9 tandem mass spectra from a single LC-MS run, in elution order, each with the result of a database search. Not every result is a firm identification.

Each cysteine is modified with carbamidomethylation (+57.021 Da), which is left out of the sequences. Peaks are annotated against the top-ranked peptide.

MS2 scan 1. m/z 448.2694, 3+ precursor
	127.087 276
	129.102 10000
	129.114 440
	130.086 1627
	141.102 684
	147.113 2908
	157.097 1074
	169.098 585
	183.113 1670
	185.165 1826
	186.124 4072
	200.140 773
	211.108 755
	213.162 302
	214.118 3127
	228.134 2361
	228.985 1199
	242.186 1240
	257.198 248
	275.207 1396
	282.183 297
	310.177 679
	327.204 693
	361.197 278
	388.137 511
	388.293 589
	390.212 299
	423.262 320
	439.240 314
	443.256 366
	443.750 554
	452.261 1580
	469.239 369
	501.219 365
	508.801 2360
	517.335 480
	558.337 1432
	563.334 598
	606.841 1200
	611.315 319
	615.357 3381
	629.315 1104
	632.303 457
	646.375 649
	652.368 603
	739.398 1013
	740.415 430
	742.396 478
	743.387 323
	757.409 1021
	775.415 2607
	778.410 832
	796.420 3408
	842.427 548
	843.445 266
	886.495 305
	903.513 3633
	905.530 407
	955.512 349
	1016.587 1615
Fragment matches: none made
Assignment: no peptide assigned

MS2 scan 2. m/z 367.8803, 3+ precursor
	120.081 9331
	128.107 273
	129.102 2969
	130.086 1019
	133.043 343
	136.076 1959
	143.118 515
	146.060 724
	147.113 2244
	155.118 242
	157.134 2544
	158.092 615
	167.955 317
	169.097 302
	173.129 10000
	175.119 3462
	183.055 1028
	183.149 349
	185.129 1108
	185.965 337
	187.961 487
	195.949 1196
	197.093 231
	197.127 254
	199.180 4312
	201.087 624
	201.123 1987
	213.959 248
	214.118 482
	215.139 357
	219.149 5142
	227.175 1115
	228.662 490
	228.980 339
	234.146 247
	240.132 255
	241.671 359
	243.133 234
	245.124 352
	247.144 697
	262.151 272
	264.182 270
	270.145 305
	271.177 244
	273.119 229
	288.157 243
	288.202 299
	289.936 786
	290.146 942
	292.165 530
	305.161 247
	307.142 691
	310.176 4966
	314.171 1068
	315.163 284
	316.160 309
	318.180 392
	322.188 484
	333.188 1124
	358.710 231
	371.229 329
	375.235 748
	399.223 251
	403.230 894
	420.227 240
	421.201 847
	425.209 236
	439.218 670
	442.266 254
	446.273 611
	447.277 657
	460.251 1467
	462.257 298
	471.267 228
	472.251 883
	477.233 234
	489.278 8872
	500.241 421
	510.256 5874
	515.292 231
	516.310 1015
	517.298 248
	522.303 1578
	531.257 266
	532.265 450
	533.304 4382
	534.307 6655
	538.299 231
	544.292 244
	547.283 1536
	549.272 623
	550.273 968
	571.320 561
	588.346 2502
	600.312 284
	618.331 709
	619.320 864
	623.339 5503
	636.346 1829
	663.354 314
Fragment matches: 158.092: y1-NH3; 175.119: y1; 234.146: b4-NH3 2+; 273.119: y2-NH3; 290.146: y2; 371.229: b3; 403.230: y3; 460.251: y4; 547.283: y5; 600.312: y6-H2O
Assignment: VK[+14.0157]EIASGLDR
Posterior probability: 0.30
Competing matches: VKE[+14.0157]IASGLDR [0.10]

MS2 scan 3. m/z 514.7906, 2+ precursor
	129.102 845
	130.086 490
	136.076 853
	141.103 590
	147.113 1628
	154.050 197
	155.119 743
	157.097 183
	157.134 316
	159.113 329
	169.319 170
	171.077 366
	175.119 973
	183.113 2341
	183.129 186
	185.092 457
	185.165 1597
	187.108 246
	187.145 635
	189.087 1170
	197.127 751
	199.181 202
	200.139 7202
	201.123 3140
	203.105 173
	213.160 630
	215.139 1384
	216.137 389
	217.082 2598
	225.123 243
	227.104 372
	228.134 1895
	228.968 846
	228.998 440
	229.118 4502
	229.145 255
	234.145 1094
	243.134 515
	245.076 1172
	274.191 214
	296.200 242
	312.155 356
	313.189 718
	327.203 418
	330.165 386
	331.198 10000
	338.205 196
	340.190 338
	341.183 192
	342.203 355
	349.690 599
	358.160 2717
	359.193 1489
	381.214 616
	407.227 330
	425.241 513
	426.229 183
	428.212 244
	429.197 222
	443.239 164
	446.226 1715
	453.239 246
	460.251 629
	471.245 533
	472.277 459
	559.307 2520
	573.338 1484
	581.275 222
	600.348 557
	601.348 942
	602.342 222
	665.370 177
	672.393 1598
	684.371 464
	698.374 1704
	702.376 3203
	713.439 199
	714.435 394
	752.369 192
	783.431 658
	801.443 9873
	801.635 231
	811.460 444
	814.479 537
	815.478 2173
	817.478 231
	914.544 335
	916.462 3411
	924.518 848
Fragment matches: none made
Assignment: unknown

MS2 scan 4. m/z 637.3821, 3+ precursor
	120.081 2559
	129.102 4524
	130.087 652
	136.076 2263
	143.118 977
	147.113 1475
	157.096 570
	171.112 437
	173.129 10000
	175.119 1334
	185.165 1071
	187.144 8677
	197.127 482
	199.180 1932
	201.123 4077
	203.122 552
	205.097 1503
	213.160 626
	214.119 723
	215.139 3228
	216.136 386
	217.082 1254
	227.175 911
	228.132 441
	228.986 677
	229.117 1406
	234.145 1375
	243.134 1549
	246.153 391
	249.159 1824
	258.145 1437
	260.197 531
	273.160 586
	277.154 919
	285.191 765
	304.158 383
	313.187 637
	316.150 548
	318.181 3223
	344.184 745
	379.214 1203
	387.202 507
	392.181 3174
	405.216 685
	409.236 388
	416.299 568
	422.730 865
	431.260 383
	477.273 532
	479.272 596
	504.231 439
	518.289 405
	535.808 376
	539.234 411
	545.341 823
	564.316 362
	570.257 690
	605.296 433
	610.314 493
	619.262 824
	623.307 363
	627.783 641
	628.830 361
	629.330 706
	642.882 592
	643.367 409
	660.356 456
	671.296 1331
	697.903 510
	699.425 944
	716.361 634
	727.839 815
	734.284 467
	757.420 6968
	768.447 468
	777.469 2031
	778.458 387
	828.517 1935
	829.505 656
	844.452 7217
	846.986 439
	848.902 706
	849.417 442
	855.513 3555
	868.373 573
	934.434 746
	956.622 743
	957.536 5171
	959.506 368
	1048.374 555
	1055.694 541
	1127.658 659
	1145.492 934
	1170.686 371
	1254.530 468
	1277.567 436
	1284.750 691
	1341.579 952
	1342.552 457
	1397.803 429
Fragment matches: 129.102: y1-H2O; 130.087: y1-NH3; 147.113: y1; 173.129: a2; 201.123: b2; 214.119: GVG internal; 258.145: b3; 260.197: y2; 313.187: KPS internal; 642.882: y11 2+; 697.903: b14 2+; 699.425: y12 2+; 777.469: y14 2+; 828.517: y7; 846.986: y16-NH3 2+; 855.513: y16 2+; 956.622: y8; 1055.694: y9; 1284.750: y11
Assignment: TVGVGVINDVKPSKIE[+14.0157]IK
Posterior probability: 0.45
Competing matches: TVGVGVINDVKPSK[+14.0157]IEIK [0.40]

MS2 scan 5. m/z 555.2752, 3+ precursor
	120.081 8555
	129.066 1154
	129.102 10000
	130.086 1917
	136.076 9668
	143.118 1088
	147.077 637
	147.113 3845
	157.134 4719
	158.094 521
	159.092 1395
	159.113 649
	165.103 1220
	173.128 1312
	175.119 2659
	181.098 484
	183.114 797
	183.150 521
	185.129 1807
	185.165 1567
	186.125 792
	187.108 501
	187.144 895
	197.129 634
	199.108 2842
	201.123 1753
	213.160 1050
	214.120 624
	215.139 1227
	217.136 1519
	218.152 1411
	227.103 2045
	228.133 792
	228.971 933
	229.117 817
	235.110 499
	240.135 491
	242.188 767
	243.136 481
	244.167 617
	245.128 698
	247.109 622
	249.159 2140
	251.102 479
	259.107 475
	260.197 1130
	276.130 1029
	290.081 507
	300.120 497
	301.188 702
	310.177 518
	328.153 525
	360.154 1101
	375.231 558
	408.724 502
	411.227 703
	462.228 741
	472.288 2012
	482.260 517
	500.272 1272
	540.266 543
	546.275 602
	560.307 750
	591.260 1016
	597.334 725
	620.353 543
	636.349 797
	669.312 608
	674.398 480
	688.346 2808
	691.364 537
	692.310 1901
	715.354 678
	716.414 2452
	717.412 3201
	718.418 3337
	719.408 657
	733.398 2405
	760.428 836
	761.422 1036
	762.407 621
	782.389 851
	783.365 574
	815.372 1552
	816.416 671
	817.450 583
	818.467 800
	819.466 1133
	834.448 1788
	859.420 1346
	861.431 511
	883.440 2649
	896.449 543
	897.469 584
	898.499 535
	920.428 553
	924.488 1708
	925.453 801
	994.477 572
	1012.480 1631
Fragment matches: 120.081: immonium F; 129.102: y1-H2O; 130.086: y1-NH3; 147.113: y1; 201.123: y2-NH3; 218.152: y2; 240.135: b2-H2O; 462.228: y4; 482.260: b4-H2O; 500.272: b4; 597.334: b5; 692.310: y6; 859.420: b7; 920.428: y8
Assignment: KEIEPFDLSE[+14.0157]DEAK
Posterior probability: 0.40
Competing matches: KEIEPFDLSED[+14.0157]EAK [0.20]; KEIEPFDLSEDE[+14.0157]AK [0.10]

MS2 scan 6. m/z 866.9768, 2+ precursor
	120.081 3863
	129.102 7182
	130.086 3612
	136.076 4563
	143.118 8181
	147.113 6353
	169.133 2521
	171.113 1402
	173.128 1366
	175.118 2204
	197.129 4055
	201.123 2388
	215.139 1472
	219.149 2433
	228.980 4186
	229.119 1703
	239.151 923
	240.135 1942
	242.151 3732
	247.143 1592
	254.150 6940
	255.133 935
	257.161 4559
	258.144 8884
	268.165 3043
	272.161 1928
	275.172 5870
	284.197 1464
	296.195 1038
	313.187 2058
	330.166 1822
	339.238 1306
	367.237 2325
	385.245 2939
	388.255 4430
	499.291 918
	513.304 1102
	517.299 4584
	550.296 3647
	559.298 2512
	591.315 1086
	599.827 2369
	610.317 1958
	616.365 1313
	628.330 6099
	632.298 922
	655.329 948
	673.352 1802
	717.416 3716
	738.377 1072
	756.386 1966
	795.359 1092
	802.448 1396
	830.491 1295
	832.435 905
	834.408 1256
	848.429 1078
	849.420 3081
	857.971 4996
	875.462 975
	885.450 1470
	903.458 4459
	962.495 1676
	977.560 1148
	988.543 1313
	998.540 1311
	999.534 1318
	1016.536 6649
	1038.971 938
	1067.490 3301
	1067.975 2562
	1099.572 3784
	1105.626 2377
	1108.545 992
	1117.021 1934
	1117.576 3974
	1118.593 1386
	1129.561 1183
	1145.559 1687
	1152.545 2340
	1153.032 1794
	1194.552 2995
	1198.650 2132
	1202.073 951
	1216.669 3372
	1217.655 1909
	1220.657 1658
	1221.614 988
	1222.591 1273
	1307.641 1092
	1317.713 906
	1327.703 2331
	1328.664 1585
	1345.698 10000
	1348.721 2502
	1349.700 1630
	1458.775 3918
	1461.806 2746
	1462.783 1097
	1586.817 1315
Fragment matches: 120.081: immonium F; 129.102: y1-H2O; 130.086: y1-NH3; 143.118: LG-CO internal; 147.113: y1; 171.113: LG internal; 173.128: TV-CO internal; 197.129: IT-H2O internal; 201.123: TV internal; 215.139: IT internal; 229.119: VE internal; 242.151: IQ internal; 254.150: b2-H2O; 255.133: b2-NH3; 257.161: y2-H2O; 258.144: y2-NH3; 272.161: b2; 275.172: y2; 330.166: TVE internal; 367.237: b3-H2O; 385.245: b3; 388.255: y3; 499.291: y4-H2O; 513.304: b5; 517.299: y4; 550.296: b10-H2O 2+; 559.298: b10 2+; 599.827: b11-H2O 2+; 610.317: b6-H2O; 616.365: y5; 628.330: b6; 673.352: b12 2+; 717.416: y6; 738.377: b7-H2O; 756.386: b7; 802.448: y14 2+; 830.491: y7; 857.971: prec-H2O 2+; 875.462: a8; 885.450: b8-H2O; 903.458: b8; 977.560: y8; 988.543: a9; 998.540: b9-H2O; 1016.536: b9; 1099.572: b10-H2O; 1105.626: y9; 1117.576: b10; 1198.650: b11-H2O; 1216.669: b11; 1220.657: y10; 1317.713: a12; 1327.703: b12-H2O; 1328.664: b12-NH3; 1345.698: b12; 1348.721: y12; 1458.775: b13; 1461.806: y13
Assignment: EK[+14.0157]LGADQFITVEIQK
Posterior probability: 0.80
Competing matches: E[+14.0157]KLGADQFITVEIQK [0.10]

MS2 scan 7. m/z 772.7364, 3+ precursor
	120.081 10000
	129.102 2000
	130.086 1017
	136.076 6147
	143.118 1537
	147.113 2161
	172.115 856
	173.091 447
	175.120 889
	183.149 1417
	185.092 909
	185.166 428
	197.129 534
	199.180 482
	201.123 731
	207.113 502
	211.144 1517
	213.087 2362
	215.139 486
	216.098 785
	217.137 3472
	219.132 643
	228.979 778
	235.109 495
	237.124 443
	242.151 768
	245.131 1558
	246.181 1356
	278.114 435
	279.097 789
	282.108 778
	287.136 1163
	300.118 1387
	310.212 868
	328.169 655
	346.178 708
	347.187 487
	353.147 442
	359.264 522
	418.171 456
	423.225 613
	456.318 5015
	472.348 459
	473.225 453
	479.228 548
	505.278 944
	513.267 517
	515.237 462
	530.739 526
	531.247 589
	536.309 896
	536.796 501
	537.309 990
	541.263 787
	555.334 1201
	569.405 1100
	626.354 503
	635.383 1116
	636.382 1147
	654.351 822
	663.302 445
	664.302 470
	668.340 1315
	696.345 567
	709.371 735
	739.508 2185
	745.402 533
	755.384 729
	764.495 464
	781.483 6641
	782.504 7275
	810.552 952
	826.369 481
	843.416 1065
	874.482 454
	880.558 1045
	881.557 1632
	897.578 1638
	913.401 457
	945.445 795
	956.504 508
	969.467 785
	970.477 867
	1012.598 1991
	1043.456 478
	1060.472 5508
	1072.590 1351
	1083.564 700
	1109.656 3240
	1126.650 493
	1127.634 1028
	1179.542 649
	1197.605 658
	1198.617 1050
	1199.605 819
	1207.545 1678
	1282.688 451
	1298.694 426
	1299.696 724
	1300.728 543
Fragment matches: 120.081: immonium F; 129.102: y1-H2O; 130.086: y1-NH3; 136.076: immonium Y; 147.113: y1; 183.149: LP-CO internal; 185.092: PD-CO internal; 207.113: a2; 211.144: LP internal; 213.087: PD internal; 216.098: SAG internal; 235.109: b2; 242.151: AGL internal; 246.181: y2; 278.114: YN internal; 279.097: YD internal; 282.108: PDS-H2O internal; 300.118: PDS internal; 310.212: PLV internal; 359.264: y3; 456.318: y4; 473.225: b8 2+; 505.278: b5; 530.739: b9 2+; 541.263: PDSAGL internal; 555.334: y11 2+; 569.405: y5; 668.340: b6; 739.508: y7; 810.552: y8; 880.558: y9-NH3; 897.578: y9; 945.445: b8; 970.477: y18 2+; 1012.598: y10; 1043.456: b9-NH3; 1060.472: b9; 1109.656: y11; 1179.542: a10; 1207.545: b10
Assignment: FSK[+14.0157]GAYNYDFPDSAGLLPLVK
Posterior probability: 0.85
Theoretical neutral mass: 2315.1838 Da | Intensity explained: 54% | Cleavages seen: 16 of 20 | Order not fixed by the main ion series: F1-S2, G4-A5, N7-Y8, G15-L16

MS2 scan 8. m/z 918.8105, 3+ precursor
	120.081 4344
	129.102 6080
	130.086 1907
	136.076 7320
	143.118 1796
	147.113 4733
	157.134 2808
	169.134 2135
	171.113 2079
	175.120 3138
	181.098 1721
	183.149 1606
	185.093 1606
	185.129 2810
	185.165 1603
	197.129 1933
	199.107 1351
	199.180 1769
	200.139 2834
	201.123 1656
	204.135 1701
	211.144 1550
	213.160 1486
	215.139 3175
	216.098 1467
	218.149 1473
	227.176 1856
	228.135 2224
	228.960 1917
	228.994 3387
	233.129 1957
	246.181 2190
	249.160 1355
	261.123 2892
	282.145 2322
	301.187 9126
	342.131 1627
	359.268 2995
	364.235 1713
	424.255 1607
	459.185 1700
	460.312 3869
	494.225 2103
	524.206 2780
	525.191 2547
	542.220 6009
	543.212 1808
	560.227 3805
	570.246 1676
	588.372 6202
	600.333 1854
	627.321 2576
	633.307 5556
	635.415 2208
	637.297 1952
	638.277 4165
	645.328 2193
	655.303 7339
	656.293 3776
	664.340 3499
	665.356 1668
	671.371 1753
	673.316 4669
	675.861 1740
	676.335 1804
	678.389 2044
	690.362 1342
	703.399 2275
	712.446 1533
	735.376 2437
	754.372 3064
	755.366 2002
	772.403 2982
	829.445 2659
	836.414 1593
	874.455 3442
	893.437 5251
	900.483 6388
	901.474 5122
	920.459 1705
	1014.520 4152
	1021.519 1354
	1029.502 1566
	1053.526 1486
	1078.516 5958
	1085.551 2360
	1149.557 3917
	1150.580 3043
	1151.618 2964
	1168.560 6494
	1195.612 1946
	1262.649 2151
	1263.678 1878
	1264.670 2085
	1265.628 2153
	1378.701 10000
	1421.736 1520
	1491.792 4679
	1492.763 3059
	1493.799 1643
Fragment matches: 129.102: y1-H2O; 130.086: y1-NH3; 136.076: immonium Y; 147.113: y1; 200.139: a2; 201.123: y2-NH3; 218.149: y2; 228.135: b2; 301.187: a3; 424.255: b4-H2O; 494.225: y4; 600.333: y6-CH4SO; 633.307: b11 2+; 664.340: y6; 671.371: y7-CH4SO; 678.389: b6; 735.376: y7; 829.445: b15-H2O 2+; 836.414: y8; 893.437: y9; 1014.520: y11-CH4SO; 1029.502: y20-H2O 2+; 1053.526: b9; 1078.516: y11; 1085.551: y12-CH4SO; 1149.557: y12; 1168.560: b10; 1262.649: y13; 1265.628: b11; 1378.701: b12; 1491.792: b13
Assignment: NLTLVHPYDDPLIIAGQGTAGLEM[+15.9949]AK isolated at M+1
Posterior probability: 0.99
Theoretical neutral mass: 2752.4106 Da | Intensity explained: 39% | Cleavages seen: 16 of 25 | Order not fixed by the main ion series: N1-L2, T3-H6, P7-D9, G16-Q17, G21-L22, E23-M24

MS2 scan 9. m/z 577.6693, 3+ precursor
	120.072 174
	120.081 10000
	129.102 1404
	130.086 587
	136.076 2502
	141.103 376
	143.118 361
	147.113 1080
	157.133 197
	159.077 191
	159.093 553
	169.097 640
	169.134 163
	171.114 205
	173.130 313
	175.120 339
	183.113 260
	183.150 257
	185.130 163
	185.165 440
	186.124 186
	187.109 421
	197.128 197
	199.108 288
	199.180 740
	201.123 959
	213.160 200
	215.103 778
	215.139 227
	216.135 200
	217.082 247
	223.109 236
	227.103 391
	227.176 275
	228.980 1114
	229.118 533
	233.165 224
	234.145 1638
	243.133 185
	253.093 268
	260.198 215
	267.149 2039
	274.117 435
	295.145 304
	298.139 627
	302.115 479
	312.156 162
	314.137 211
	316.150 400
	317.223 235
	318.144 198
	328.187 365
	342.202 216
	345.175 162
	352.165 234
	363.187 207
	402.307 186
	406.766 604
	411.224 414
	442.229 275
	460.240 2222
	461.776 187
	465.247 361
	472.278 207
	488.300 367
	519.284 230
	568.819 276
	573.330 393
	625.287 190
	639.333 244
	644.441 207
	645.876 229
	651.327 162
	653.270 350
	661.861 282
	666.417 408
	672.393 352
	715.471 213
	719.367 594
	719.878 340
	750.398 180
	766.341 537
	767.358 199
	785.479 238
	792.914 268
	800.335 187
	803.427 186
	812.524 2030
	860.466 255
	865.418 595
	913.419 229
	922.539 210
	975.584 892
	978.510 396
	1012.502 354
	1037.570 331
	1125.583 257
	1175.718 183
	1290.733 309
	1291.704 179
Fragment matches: 129.102: y1-H2O; 130.086: y1-NH3; 136.076: immonium Y; 147.113: y1; 187.109: a2; 215.103: b2; 260.198: y2; 298.139: DTV-H2O internal; 316.150: DTV internal; 328.187: b3; 342.202: DLI internal; 402.307: y3; 406.766: y7 2+; 411.224: PALE internal; 488.300: y8 2+; 639.333: b6-H2O; 644.441: y5; 645.876: y11 2+; 666.417: PALEK[+14.0157]L internal; 715.471: y6; 812.524: y7; 975.584: y8; 1175.718: y10; 1290.733: y11
Assignment: VDLIDTVYPALEK[+14.0157]LK
Posterior probability: 0.85
Theoretical neutral mass: 1729.9866 Da | Intensity explained: 28% | Cleavages seen: 11 of 14 | Order not fixed by the main ion series: V1-D2, T6-V7, L11-E12

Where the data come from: Experimental condition: organism: Metallosphaera javensis and Candidatus Micrarchaeota ARM-1; material: whole cells; treatment: co-culture with symbiont ARM-1. Digestion: trypsin. Mass spectrometer Orbitrap Exploris 480, fragmentation HCD.